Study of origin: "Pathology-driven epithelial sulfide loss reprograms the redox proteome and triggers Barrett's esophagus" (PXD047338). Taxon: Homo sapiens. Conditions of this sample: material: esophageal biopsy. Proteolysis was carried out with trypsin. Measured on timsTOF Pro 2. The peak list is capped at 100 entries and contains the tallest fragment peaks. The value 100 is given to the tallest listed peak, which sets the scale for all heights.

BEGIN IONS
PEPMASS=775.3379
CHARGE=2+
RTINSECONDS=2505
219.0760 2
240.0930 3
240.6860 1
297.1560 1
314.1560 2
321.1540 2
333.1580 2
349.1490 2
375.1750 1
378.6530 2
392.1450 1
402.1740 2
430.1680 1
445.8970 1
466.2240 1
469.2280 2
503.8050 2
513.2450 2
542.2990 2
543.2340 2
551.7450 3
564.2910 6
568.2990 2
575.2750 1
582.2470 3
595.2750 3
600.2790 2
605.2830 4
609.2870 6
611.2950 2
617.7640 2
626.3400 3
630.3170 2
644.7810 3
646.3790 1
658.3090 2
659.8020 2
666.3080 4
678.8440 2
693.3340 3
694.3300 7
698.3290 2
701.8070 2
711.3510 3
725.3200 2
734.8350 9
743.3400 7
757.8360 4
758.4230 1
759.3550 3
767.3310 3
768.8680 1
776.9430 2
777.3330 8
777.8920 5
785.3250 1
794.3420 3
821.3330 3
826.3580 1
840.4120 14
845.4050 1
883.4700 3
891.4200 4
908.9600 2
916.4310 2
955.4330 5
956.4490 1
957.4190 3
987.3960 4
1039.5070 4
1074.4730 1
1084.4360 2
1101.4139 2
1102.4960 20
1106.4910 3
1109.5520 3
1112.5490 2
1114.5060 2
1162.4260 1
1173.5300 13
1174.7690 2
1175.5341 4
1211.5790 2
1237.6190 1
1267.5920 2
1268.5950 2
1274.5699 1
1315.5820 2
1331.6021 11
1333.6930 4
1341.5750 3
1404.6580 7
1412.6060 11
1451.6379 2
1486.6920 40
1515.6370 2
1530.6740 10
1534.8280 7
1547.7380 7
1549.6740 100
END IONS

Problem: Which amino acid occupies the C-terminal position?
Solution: That is arginine (R).

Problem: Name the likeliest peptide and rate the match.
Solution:
1) M[Oxidation]AGTAFDFENM[Oxidation]KR, 0.99

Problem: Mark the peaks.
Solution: 219.08 -> b2 | 430.17 -> b5-H2O | 543.23 -> y8-NH3²⁺ | 551.75 -> y8²⁺ | 564.29 -> y4 | 666.31 -> y11²⁺ | 693.33 -> y5 | 743.34 -> precursor-CH4SO²⁺ | 840.41 -> y6 | 955.43 -> y7 | 1102.50 -> y8 | 1173.53 -> y9 | 1274.57 -> y10 | 1331.60 -> y11 | 1549.67 -> precursor